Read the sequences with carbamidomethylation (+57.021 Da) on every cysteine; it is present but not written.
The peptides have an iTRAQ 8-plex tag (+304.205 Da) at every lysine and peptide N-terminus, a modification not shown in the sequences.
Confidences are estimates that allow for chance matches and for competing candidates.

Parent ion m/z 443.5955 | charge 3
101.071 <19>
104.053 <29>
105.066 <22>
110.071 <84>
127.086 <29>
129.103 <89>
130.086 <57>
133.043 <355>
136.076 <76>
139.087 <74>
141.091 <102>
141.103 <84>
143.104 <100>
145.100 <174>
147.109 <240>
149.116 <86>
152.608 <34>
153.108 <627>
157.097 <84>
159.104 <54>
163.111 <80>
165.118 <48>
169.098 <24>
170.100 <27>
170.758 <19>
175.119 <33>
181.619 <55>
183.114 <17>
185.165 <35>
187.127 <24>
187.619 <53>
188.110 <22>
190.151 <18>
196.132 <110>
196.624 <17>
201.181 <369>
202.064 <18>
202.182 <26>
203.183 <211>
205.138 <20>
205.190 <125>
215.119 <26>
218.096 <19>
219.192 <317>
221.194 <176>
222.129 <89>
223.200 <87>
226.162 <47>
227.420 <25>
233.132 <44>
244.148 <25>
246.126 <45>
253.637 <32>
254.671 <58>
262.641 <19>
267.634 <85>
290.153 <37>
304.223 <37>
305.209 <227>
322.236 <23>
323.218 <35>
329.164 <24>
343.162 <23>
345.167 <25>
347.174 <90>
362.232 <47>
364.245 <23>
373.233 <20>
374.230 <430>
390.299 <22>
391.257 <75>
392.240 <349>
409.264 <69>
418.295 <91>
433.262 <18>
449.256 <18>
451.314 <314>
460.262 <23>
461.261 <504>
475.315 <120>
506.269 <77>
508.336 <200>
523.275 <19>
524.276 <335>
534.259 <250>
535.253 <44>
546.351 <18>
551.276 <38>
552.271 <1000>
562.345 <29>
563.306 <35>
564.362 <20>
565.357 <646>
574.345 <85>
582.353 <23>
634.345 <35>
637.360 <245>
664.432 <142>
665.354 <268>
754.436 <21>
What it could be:
1. SCIVGGK, probability 0.95
Chemical formula: C43[13C]14H101N15[15N]2O16S
Precursor mass error: -7.3 ppm
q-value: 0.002
Neutral mass: 1327.765 Da
Peak identities:
  552.27 b2
  565.36 y3
  133.04 immonium C(cam)
  392.24 b1
  524.28 a2
  451.31 y1
  665.35 b3
  534.26 b2-H2O
  637.36 a3
  305.21 tag ion
  508.34 y2
  254.67 y2++
  226.16 y1++
  364.25 a1

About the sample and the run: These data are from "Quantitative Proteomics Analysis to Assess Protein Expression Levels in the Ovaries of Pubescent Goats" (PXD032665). Taxonomy: Capra hircus. Experimental condition: strain: Anhui white goat; material: ovary; itraq mix: prepubertal and pubertal ovaries. The sample was digested using trypsin. For these measurements the instrument was Q Exactive HF.